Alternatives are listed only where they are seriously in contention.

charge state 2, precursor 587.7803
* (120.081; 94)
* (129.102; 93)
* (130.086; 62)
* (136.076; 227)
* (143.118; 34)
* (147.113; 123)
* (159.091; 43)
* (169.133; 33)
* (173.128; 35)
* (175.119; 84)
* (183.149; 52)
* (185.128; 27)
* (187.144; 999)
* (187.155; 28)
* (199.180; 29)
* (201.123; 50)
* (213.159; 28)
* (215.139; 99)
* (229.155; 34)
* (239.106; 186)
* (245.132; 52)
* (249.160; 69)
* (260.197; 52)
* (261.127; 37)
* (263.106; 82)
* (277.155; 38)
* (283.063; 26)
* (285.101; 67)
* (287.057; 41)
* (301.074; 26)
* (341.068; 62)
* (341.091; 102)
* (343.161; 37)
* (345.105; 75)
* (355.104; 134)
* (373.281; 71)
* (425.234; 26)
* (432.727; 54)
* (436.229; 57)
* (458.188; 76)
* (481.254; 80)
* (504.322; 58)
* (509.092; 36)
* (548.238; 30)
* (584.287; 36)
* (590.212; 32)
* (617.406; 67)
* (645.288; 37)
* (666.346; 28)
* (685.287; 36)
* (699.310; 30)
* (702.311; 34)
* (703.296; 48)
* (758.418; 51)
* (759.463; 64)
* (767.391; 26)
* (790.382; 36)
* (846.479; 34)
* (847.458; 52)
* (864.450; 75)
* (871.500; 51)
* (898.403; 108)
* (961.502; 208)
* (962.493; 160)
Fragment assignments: 120.08 imm. F, 136.08 imm. Y, 175.12 y1, 249.16 a2, 277.16 b2, 584.29 y4, 699.31 y5, 898.40 y7
Interpretation: YLAQDFFDR (low, 45%) or something unlisted (low, 55%)

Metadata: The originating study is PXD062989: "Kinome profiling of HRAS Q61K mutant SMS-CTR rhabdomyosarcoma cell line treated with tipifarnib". In terms of species, the sample is from Homo sapiens. Sample details: strain: SMS-CTR; material: rhabdomyosarcoma cell line; genotype: HRAS Q61K mutant; extract: multiplexed kinase inhibitor bead enrichment. The peptides come from proteins digested with trypsin. The mass spectrometer used was Q Exactive HF, with HCD as the fragmentation method.